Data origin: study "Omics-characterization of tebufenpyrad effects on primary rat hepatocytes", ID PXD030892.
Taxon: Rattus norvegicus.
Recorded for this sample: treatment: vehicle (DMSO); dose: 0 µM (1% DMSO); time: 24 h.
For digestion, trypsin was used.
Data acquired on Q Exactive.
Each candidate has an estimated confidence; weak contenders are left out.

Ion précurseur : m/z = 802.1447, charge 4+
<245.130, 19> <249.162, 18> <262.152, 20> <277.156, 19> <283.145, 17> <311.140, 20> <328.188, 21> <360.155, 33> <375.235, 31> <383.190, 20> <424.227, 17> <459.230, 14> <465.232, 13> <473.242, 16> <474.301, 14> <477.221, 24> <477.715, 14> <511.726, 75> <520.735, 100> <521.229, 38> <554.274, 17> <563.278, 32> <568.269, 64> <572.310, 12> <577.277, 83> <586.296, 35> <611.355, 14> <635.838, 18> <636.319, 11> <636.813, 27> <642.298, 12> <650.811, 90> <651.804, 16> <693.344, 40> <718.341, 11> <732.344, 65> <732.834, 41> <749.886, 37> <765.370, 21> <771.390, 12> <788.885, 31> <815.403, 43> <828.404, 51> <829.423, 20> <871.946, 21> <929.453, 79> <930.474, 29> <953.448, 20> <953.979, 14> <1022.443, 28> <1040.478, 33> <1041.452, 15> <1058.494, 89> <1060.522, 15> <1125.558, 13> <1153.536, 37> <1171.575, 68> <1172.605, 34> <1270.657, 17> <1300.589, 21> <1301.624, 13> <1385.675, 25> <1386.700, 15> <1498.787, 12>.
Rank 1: VHRQEDMGSLFYLMLDVLETGC(+57.02)HVLSR
Reliability: almost certain
Mods: carbamidomethylation on C22; Precursor error: -0.7 ppm; Matched intensity: 78%; Cleavages seen: 19 of 26; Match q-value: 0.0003; Protein: Fetuin-B (Fetub, Q9QX79); Protein positions: 75-101; Order not shown by the fragments: V1-D6, M7-G8, S26-R27
Ion assignments:
* 262.152 = y2
* 375.235 = y3
* 474.301 = y4
* 611.355 = y5
* 771.390 = y6
* 828.404 = y7
* 929.453 = y8
* 465.232 = y8++
* 1058.494 = y9
* 1171.575 = y10
* 586.296 = y10++
* 1270.657 = y11
* 635.838 = y11++
* 424.227 = y11+++
* 1385.675 = y12
* 693.344 = y12++
* 1498.787 = y13
* 749.886 = y13++
* 815.403 = y14++
* 871.946 = y15++
* 765.370 = b6
* 383.190 = b6++
* 477.221 = b8++
* 1040.478 = b9
* 520.735 = b9++
* 1153.536 = b10
* 577.277 = b10++
* 1300.589 = b11
* 650.811 = b11++
* 732.344 = b12++
* 788.885 = b13++
* 1022.443 = b9-H2O
* 511.726 = b9-H2O++
* 568.269 = b10-H2O++
* 642.298 = b11-NH3++
* 245.130 = int LM
* 277.156 = int YL
* 283.145 = int FY-CO
* 311.140 = int FY
* 328.188 = int LDV
* 360.155 = int MLD
* 459.230 = int MLDV
* 473.242 = int LMLD